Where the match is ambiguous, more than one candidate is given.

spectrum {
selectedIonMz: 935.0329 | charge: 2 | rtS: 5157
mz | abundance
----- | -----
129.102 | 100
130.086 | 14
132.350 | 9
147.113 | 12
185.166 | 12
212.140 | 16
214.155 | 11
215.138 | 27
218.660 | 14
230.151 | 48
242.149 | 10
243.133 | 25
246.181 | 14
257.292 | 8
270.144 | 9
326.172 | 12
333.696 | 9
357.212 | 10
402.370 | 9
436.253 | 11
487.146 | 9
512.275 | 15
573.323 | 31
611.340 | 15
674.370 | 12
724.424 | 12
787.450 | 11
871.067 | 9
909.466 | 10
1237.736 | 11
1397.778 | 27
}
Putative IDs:
  ELTKPATLEVITPTEVK (prob. 90%)
Elemental formula: C84H145N19O28 | Calculated mass: 1868.0506 Da | Matched intensity: 59% | Taxon: Proteus mirabilis | Neutral mass: 1868.051 Da
Fragment matches: 129.10 -> y1-H2O, 130.09 -> y1-NH3, 147.11 -> y1, 215.14 -> a2, 243.13 -> b2, 246.18 -> y2, 270.14 -> internal-PAT, 326.17 -> b3-H2O, 357.21 -> y3-H2O, 573.32 -> y5, 611.34 -> internal-PATLEV, 674.37 -> y6, 787.45 -> y7, 1397.78 -> y13

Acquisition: The study's record names Candida albicans and Proteus mirabilis HI4320. Sample details: strain: HI4320; medium: KBM cell culture medium; treatment: none (unconditioned medium); time: 5 h. For digestion, trypsin was used. Tandem mass spectra were obtained on Q Exactive HF.